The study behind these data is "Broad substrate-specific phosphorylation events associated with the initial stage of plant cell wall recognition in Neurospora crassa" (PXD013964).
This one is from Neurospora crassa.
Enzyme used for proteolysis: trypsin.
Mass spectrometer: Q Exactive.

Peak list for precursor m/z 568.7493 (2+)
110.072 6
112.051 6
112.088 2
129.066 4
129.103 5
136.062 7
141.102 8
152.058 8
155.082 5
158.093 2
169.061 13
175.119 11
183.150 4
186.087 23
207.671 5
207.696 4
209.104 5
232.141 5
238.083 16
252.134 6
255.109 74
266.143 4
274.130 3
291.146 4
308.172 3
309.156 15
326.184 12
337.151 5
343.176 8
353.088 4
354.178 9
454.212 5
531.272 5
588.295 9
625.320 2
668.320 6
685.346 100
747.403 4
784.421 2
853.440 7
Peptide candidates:
* GQS[Phospho]VPGPMAGR [firm]
PTMs: phosphorylation on S3 | Molecular formula: C43H74N15O17PS | Calculated monoisotopic mass: 1135.4845 Da | Share of listed intensity explained: 71% | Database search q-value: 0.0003 | Source protein: Uncharacterized protein (NCU01818, Q7RWC3) | Taxon: Neurospora crassa | Precursor neutral mass: 1135.484 Da | Order taken from the database: G1-Q2, P7-A9
Peak identities:
m/z 112.088: imm R-NH3
m/z 129.066: int. AG
m/z 155.082: int. PG
m/z 158.093: a2
m/z 169.061: b2-NH3
m/z 175.119: y1
m/z 186.087: b2
m/z 232.141: y2
m/z 252.134: int. PGP
m/z 255.109: b3-H3PO4
m/z 266.143: y5 2+
m/z 343.176: y7 2+
m/z 353.088: b3
m/z 354.178: b4-H3PO4
m/z 454.212: int. PGPMA
m/z 531.272: y5
m/z 588.295: y6
m/z 668.320: y7-NH3
m/z 685.346: y7
m/z 784.421: y8
m/z 853.440: y9-H3PO4